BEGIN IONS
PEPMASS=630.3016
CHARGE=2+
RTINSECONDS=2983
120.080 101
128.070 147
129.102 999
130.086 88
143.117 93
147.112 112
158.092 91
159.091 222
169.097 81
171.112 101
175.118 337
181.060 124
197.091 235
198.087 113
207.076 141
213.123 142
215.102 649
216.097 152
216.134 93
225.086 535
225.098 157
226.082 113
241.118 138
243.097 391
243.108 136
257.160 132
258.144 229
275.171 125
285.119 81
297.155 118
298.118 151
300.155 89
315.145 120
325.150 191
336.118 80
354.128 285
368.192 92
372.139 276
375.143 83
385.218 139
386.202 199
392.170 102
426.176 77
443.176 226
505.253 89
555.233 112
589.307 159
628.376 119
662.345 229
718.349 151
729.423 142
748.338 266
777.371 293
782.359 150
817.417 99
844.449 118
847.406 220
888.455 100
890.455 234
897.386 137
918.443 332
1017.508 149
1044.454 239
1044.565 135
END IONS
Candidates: {"(+26.02)-ESEAVEWQQK": 0.90}
Modifications: an acetaldehyde adduct on the N-terminus; Theoretical neutral mass: 1258.5830 Da; Error: +4.5 ppm; Intensity explained: 46%; Bond coverage: 7 of 9; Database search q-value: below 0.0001; Protein: Moesin (MSN, P26038); Organism: Homo sapiens; Observed mass: 1258.589 Da; Order taken from the database: E1-S2, W7-Q8
Labelled peaks:
ion	m/z
y(1)	147.11
y(2)	275.17
y(4)	589.31
y(5)	718.35
y(6)	817.42
y(7)	888.46
b(2)	243.10
b(3)	372.14
b(4)	443.18
y(1)-H2O	129.10
y(1)-NH3	130.09
y(2)-H2O	257.16
y(2)-NH3	258.14
y(3)-H2O	385.22
y(3)-NH3	386.20
b(2)-H2O	225.09
b(3)-H2O	354.13
a(1)	128.07
a(2)	215.10
int EAV	300.16
Imm-W	159.09

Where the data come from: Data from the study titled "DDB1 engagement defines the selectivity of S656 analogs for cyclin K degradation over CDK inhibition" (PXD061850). Material from Homo sapiens was analysed. Sample conditions: strain: OCI-AML5; material: cells. The proteins had been digested by trypsin. Note that the data were acquired on Q Exactive HF with HCD fragmentation.